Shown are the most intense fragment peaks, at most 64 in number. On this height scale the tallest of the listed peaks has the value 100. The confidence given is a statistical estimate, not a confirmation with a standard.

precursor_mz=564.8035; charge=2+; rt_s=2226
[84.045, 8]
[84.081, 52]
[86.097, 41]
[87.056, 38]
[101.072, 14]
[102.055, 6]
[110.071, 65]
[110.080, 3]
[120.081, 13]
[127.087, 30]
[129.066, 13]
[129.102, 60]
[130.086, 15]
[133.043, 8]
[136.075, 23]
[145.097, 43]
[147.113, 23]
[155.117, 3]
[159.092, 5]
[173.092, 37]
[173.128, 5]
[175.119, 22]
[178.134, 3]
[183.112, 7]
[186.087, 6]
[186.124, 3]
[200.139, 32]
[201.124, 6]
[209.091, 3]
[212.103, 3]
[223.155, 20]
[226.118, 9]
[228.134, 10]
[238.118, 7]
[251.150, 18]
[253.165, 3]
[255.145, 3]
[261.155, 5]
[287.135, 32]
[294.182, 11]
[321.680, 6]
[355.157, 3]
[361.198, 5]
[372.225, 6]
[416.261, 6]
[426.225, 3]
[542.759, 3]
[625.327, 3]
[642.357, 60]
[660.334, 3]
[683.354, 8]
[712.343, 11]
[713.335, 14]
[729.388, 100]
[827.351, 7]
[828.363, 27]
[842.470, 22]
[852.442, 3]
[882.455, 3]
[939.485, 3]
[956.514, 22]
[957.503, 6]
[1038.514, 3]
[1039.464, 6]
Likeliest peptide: TANISPEQLR
Assignment confidence: near certain
Modified residues: none | Chemical formula: C47H81N15O17 | Calculated monoisotopic mass: 1127.5935 Da | Mass error: -0.9 ppm | Share of listed intensity explained: 44% | Bonds covered: 6 of 9 | Protein match: arginine--tRNA ligase (DPMN_108006, A0A9D4QKG4) | Species: Dreissena polymorpha
Fragment assignments: 175.119 y1 +R | 416.261 y3 +QL | 642.357 y5 +PE | 321.680 y5 2+ | 729.388 y6 +S | 842.470 y7 +I | 956.514 y8 +N | 173.092 b2 +TA | 287.135 b3 +N | 625.327 y5-NH3 | 939.485 y8-NH3 | 145.097 a2 | 84.045 imm(E-H2O) | 86.097 imm(L/I) | 87.056 imm(N) | 101.072 imm(Q) | 102.055 imm(E)

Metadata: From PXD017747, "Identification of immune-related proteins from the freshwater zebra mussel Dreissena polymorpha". The sample derives from Dreissena polymorpha. Proteins were cut into peptides with trypsin. Acquired on Q Exactive HF.